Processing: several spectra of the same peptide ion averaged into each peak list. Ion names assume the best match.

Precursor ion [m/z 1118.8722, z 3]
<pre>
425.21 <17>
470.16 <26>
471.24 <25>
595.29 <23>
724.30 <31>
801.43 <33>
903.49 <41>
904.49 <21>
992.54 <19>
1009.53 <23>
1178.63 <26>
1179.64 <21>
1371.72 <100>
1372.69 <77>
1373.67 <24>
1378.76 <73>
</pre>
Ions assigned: 801.43 y7, 1371.72 y11, 992.54 b19++, 1372.69 y11 13C
Hits:
* M(ox)SVLDNFGKPAM(ox)TAADSTNPWWTLLEEAVK [possible, 60%]
* none of these [possible, 40%]

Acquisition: Species: Zea mays. How were the ions fragmented? By HCD. Fragment masses are of low resolution, good to about 0.5 m/z.